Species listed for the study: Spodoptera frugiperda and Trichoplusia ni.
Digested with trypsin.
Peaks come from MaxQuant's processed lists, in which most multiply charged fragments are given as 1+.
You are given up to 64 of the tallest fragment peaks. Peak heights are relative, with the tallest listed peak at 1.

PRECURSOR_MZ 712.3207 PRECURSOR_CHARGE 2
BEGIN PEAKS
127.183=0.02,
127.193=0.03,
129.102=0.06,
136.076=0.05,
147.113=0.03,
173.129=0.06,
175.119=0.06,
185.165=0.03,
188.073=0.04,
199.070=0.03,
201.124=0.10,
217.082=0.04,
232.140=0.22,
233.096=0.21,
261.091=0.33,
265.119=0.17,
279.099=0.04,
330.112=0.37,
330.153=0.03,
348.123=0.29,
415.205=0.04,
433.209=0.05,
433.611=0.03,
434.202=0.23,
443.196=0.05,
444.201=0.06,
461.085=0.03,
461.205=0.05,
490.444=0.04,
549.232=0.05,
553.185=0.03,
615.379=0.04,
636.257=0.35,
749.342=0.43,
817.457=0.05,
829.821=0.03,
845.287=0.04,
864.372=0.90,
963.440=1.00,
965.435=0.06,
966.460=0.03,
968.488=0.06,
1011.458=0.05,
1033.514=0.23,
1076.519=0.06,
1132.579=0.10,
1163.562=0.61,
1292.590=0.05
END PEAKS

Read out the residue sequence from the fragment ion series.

At charge 2+, a precursor m/z of 712.3207 gives a neutral mass of 1422.627 Da.

y ions, from the C-terminus, starting at water plus a proton (19.018):
y1 175.119: +156.101 = R
y2 232.140: +57.021 = G
y4 434.202: +202.062 = a gap that may be A + M, or D + S (this step gives no order)
y5 549.232: +115.030 = D
y6 636.257: +87.025 = S
y7 749.342: +113.085 = L/I
y8 864.372: +115.030 = D
y9 963.440: +99.068 = V
y10 1076.519: +113.079 = L/I
y11 1163.562: +87.043 = S
y12 1292.590: +129.028 = E
From the final y ion to the whole peptide (MH+): 131.04 = M

In the b series, reading runs from the N-terminus and begins at a proton (1.007):
b2 261.091: +260.084 = a gap that may be E + M (this step gives no order)
b3 348.123: +87.032 = S
b4 461.205: +113.082 = L/I

These singly charged ions give only part of the sequence: MESLVDLSD[202.062]GR. L is written for L/I.

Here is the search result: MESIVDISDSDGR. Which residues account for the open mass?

202.062: SD, 202.059 by calculation
Whole peptide: calculated 1422.630 Da, measured 1422.627.

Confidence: 99%
Matched peaks:
963.440	y9
864.372	y8
1163.562	y11
749.342	y7
330.112	b3-H2O
636.257	y6
261.091	b2
348.123	b3
434.202	y4
232.140	y2
233.096	a2
201.124	internal-SI
1076.519	y10
173.129	internal-SI-CO
175.119	y1
461.205	b4
549.232	y5
443.196	b4-H2O
1292.590	y12
433.209	a4
217.082	internal-ES
199.070	internal-ES-H2O